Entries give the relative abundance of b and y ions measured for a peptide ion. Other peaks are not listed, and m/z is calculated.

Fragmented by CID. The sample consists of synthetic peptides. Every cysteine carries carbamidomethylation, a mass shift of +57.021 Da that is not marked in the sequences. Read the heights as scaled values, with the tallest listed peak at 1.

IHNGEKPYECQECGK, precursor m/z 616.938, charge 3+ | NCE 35
183.100 0.001 (b3^2);
204.134 0.005 (y2);
251.150 0.153 (b2);
276.132 0.001 (b5^2);
311.137 0.001 (y5^2);
340.180 0.001 (b6^2);
364.165 0.024 (y3);
365.193 0.032 (b3);
391.152 0.006 (y6^2);
422.215 0.003 (b4);
455.673 0.001 (y7^2);
470.238 0.008 (b8^2);
493.208 0.009 (y4);
534.759 0.015 (b9^2);
537.205 0.002 (y8^2);
551.257 0.018 (b5);
585.731 0.067 (y9^2);
621.266 0.003 (y5);
649.779 0.037 (y10^2);
678.804 0.004 (b11^2);
679.352 0.019 (b6);
714.300 0.008 (y11^2);
742.811 0.178 (y12^2);
743.325 0.178 (b12^2);
776.405 0.001 (b7);
781.297 0.036 (y6);
799.832 1.000 (y13^2);
823.340 0.007 (b13^2);
851.851 0.011 (b14^2);
868.362 0.015 (y14^2);
910.339 0.017 (y7);
939.468 0.003 (b8);
1068.511 0.003 (b9);
1073.403 0.006 (y8);
1170.455 0.057 (y9);
1228.542 0.001 (b10);
1298.550 0.003 (y10);
1356.600 0.001 (b11);
1427.593 0.001 (y11);
1485.643 0.001 (b12)

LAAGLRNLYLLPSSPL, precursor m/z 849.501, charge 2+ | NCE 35
313.187 0.001 (b4);
316.187 0.032 (y3);
403.219 0.003 (y4);
405.253 0.001 (b8^2);
426.271 0.003 (b5);
500.271 0.518 (y5);
543.327 0.008 (b10^2);
582.372 0.011 (b6);
599.869 0.019 (b11^2);
613.356 0.187 (y6);
648.395 0.009 (b12^2);
691.911 0.015 (b13^2);
693.411 0.003 (y12^2);
696.415 0.009 (b7);
721.922 0.017 (y13^2);
726.440 0.126 (y7);
735.427 0.057 (b14^2);
757.440 0.014 (y14^2);
783.954 0.048 (b15^2);
792.959 0.040 (y15^2);
809.499 0.056 (b8);
889.503 0.038 (y8);
972.562 0.081 (b9);
1002.587 0.004 (y9);
1085.647 0.231 (b10);
1116.630 0.008 (y10);
1198.731 1.000 (b11);
1272.731 0.006 (y11);
1295.783 0.004 (b12);
1382.815 0.021 (b13);
1385.815 0.001 (y12);
1442.837 0.001 (y13);
1469.848 0.115 (b14);
1566.900 0.001 (b15)

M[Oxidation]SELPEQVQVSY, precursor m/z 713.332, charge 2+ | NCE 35
235.075 0.079 (b2);
269.113 0.349 (y2);
364.117 0.205 (b3);
368.182 0.109 (y3);
477.201 0.577 (b4);
496.240 0.496 (y4);
574.254 0.023 (b5);
595.309 0.230 (y5);
723.367 0.044 (y6);
831.355 0.247 (b7);
852.410 0.033 (y7);
930.424 0.728 (b8);
949.463 1.000 (y8);
1058.482 0.275 (b9);
1062.547 0.052 (y9);
1157.551 0.562 (b10);
1244.583 0.080 (b11);
1278.621 0.004 (y11)

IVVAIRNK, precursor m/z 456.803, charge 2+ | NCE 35
147.113 0.016 (y1);
213.160 0.332 (b2);
261.156 0.023 (y2);
301.193 0.024 (y5^2);
312.228 0.087 (b3);
350.727 0.743 (y6^2);
383.265 0.054 (b4);
400.261 0.168 (y7^2);
417.257 0.094 (y3);
496.349 0.011 (b5);
530.341 0.196 (y4);
601.378 0.429 (y5);
652.450 0.035 (b6);
700.446 1.000 (y6);
766.493 0.034 (b7);
799.515 0.034 (y7)

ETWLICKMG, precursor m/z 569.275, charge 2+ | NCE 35
207.080 0.058 (y2);
231.098 0.023 (b2);
248.106 0.007 (y4^2);
335.175 0.132 (y3);
361.190 0.017 (y6^2);
417.177 0.083 (b3);
454.230 0.157 (y7^2);
466.239 0.135 (b7^2);
495.205 1.000 (y4);
504.754 0.127 (y8^2);
530.261 0.138 (b4);
531.759 0.252 (b8^2);
608.289 0.580 (y5);
643.345 0.159 (b5);
721.374 0.408 (y6);
803.376 0.088 (b6);
907.453 0.099 (y7);
931.471 0.199 (b7);
1008.501 0.010 (y8);
1062.511 0.001 (b8)

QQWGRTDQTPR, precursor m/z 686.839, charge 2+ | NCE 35
257.124 0.014 (b2);
272.172 0.068 (y2);
328.667 0.005 (b5^2);
359.180 0.006 (y6^2);
373.219 0.032 (y3);
436.704 0.012 (b7^2);
437.230 0.003 (y7^2);
443.204 0.015 (b3);
500.733 0.071 (b8^2);
501.278 0.806 (y4);
551.257 0.031 (b9^2);
558.781 0.095 (y9^2);
599.784 0.038 (b10^2);
616.305 0.069 (y5);
656.326 0.420 (b5);
717.353 0.087 (y6);
757.374 0.022 (b6);
872.401 1.000 (b7);
873.454 0.359 (y7);
930.475 0.009 (y8);
1000.460 0.053 (b8);
1101.507 0.076 (b9);
1116.554 0.021 (y9);
1198.560 0.057 (b10);
1244.613 0.015 (y10)

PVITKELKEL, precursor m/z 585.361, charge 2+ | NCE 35
197.128 0.282 (b2);
261.145 0.041 (y2);
270.181 0.001 (b5^2);
310.213 0.123 (b3);
316.187 0.001 (y5^2);
334.703 0.001 (b6^2);
380.234 0.007 (y6^2);
389.239 0.123 (y3);
391.245 0.007 (b7^2);
411.260 0.071 (b4);
430.758 0.017 (y7^2);
455.292 0.191 (b8^2);
487.300 0.204 (y8^2);
502.324 0.120 (y4);
519.813 1.000 (b9^2);
536.834 0.143 (y9^2);
539.355 0.081 (b5);
631.366 0.099 (y5);
668.398 0.116 (b6);
759.461 0.170 (y6);
781.482 0.315 (b7);
860.509 0.447 (y7);
909.577 0.296 (b8);
973.593 0.712 (y8);
1038.619 0.010 (b9);
1072.661 0.044 (y9)

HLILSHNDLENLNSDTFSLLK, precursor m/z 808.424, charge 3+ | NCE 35
239.163 0.002 (b4^2);
251.150 0.135 (b2);
260.197 0.021 (y2);
304.194 0.004 (y5^2);
351.208 0.022 (b6^2);
364.234 0.064 (b3);
373.281 0.021 (y3);
408.230 0.055 (b7^2);
412.232 0.001 (y7^2);
460.313 0.079 (y4);
465.743 0.305 (b8^2);
477.318 0.046 (b4);
512.769 0.020 (y9^2);
522.285 0.202 (b9^2);
564.350 0.041 (b5);
569.311 0.019 (y10^2);
586.807 0.470 (b10^2);
607.381 0.068 (y5);
626.333 0.055 (y11^2);
643.828 0.999 (b11^2);
700.370 1.000 (b12^2);
701.409 0.216 (b6);
708.429 0.136 (y6);
747.396 0.031 (y13^2);
757.392 0.390 (b13^2);
800.908 0.059 (b14^2);
815.452 0.013 (b7);
823.456 0.134 (y7);
858.421 0.093 (b15^2);
861.931 0.011 (y15^2);
908.945 0.078 (b16^2);
910.488 0.384 (y8);
930.460 0.105 (y16^2);
930.479 0.105 (b8);
973.976 0.136 (y17^2);
982.479 0.074 (b17^2);
1024.531 0.832 (y9);
1030.518 0.183 (y18^2);
1043.563 0.082 (b9);
1082.537 0.124 (b19^2);
1087.060 0.665 (y19^2);
1137.615 0.183 (y10);
1143.602 0.209 (y20^2);
1172.606 0.137 (b10);
1251.658 0.218 (y11);
1286.649 0.030 (b11);
1380.701 0.091 (y12);
1399.733 0.029 (b12);
1493.785 0.044 (y13);
1513.776 0.004 (b13);
1600.808 0.002 (b14);
1608.812 0.012 (y14);
1722.854 0.004 (y15)

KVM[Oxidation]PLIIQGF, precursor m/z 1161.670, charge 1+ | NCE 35
351.166 0.008 (y3);
464.250 0.030 (y4);
472.259 0.016 (b4);
577.334 0.024 (y5);
585.343 0.075 (b5);
690.419 0.015 (y6);
698.427 0.352 (b6);
787.471 0.471 (y7);
811.511 0.596 (b7);
934.507 0.144 (y8);
939.570 0.522 (b8);
996.591 1.000 (b9);
1033.575 0.065 (y9)

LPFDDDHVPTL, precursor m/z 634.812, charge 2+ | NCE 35
211.144 0.023 (b2);
233.150 0.045 (y2);
330.202 0.578 (y3);
341.182 0.007 (y6^2);
358.213 0.015 (b3);
420.680 0.028 (b7^2);
429.271 0.038 (y4);
456.209 0.012 (y8^2);
470.214 0.047 (b8^2);
473.239 0.030 (b4);
518.740 0.058 (b9^2);
529.743 0.077 (y9^2);
566.330 0.023 (y5);
569.264 0.412 (b10^2);
578.269 0.444 (y10^2);
588.266 0.051 (b5);
681.357 0.026 (y6);
703.293 0.021 (b6);
796.384 0.031 (y7);
840.352 0.079 (b7);
911.411 0.082 (y8);
939.421 1.000 (b8);
1036.473 0.006 (b9);
1058.479 0.086 (y9);
1137.521 0.020 (b10);
1155.532 0.022 (y10)

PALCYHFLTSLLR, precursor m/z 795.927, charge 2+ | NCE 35
282.181 0.061 (b3);
288.203 0.016 (y2);
371.671 0.004 (b6^2);
401.287 0.093 (y3);
425.263 0.007 (y7^2);
442.212 0.112 (b4);
445.205 0.008 (b7^2);
488.319 0.142 (y4);
493.793 0.050 (y8^2);
552.271 0.004 (b9^2);
575.324 0.038 (y9^2);
589.367 0.299 (y5);
595.787 0.008 (b10^2);
605.275 0.096 (b5);
655.340 0.260 (y10^2);
702.451 0.485 (y6);
711.882 1.000 (y11^2);
742.334 0.395 (b6);
747.400 0.387 (y12^2);
849.519 0.714 (y7);
889.403 0.271 (b7);
986.578 0.900 (y8);
1002.487 0.214 (b8);
1103.534 0.091 (b9);
1149.641 0.590 (y9);
1190.566 0.036 (b10);
1303.650 0.047 (b11);
1309.672 0.308 (y10);
1416.734 0.093 (b12);
1422.756 0.044 (y11);
1493.793 0.008 (y12)

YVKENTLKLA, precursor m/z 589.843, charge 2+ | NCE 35
203.139 0.066 (y2);
263.139 0.123 (b2);
273.186 0.006 (y5^2);
330.208 0.017 (y6^2);
331.234 0.097 (y3);
391.234 0.018 (b3);
424.729 0.008 (b7^2);
444.318 0.027 (y4);
458.777 0.370 (y8^2);
488.777 0.114 (b8^2);
508.311 0.044 (y9^2);
520.277 0.046 (b4);
545.319 1.000 (b9^2);
545.366 1.000 (y5);
634.320 0.026 (b5);
659.409 0.051 (y6);
735.367 0.030 (b6);
788.451 0.123 (y7);
848.451 0.282 (b7);
916.546 0.271 (y8);
976.546 0.247 (b8);
1015.615 0.005 (y9)

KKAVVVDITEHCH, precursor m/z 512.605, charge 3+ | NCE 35
156.077 0.042 (y1);
158.557 0.001 (y2^2);
214.155 0.001 (b4^2);
227.087 0.033 (y3^2);
257.197 0.024 (b2);
263.689 0.004 (b5^2);
313.223 0.020 (b6^2);
316.107 0.075 (y2);
328.234 0.014 (b3);
342.132 0.111 (y5^2);
370.737 0.083 (b7^2);
398.674 0.267 (y6^2);
427.279 0.077 (b8^2);
427.303 0.077 (b4);
453.166 0.145 (y3);
456.187 0.084 (y7^2);
477.803 0.054 (b9^2);
505.722 0.080 (y8^2);
526.371 0.110 (b5);
542.324 0.057 (b10^2);
555.256 0.076 (y9^2);
582.209 0.140 (y4);
604.790 0.083 (y10^2);
610.854 0.068 (b11^2);
625.440 0.083 (b6);
640.309 0.915 (y11^2);
683.257 0.346 (y5);
690.869 0.097 (b12^2);
704.356 1.000 (y12^2);
740.466 0.184 (b7);
796.341 0.065 (y6);
853.551 0.044 (b8);
911.368 0.083 (y7);
954.598 0.005 (b9);
1010.436 0.033 (y8);
1083.641 0.006 (b10);
1109.504 0.013 (y9);
1208.573 0.006 (y10);
1279.610 0.003 (y11)